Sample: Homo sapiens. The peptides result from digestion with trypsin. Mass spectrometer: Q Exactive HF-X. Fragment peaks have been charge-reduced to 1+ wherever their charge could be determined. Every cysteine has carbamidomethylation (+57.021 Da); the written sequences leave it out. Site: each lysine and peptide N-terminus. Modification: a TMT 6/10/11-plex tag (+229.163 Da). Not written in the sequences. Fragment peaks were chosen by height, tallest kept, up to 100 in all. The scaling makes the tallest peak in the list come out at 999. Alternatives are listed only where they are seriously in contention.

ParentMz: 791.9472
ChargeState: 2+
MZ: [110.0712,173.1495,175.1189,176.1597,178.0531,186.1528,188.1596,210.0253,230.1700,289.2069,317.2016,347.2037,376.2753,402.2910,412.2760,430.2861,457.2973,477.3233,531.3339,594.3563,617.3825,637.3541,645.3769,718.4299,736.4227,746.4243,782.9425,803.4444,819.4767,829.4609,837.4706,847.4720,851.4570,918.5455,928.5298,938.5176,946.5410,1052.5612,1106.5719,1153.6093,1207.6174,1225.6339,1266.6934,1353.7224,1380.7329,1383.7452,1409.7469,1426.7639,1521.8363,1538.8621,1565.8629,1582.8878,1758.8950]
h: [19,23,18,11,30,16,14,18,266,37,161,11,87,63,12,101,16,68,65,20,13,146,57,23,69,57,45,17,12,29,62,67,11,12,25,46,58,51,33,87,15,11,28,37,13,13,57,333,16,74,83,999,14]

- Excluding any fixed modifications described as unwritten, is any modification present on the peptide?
  No, none to report.

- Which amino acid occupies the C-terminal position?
  K, lysine.

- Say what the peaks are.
  m/z 1582.8878: prec
m/z 230.1700: cleaved tag
m/z 317.2016: b1
m/z 637.3541: y3
m/z 430.2861: b2
m/z 376.2753: y1
m/z 1153.6093: y8
m/z 736.4227: y4
m/z 477.3233: y2
m/z 847.4720: b6
m/z 531.3339: b3
m/z 402.2910: a2
m/z 837.4706: y5
m/z 946.5410: b7
m/z 746.4243: b5
m/z 645.3769: b4
m/z 1052.5612: y7
m/z 938.5176: y6
m/z 782.9425: prec-H2O^2
m/z 289.2069: a1
m/z 1106.5719: b8
m/z 829.4609: b6-H2O
m/z 1266.6934: y9
m/z 928.5298: b7-H2O
m/z 718.4299: a5
m/z 1207.6174: b9
m/z 617.3825: a4
m/z 819.4767: a6
m/z 918.5455: a7
m/z 412.2760: b2-H2O

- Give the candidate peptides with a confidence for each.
  SITNTTVCTK (99%)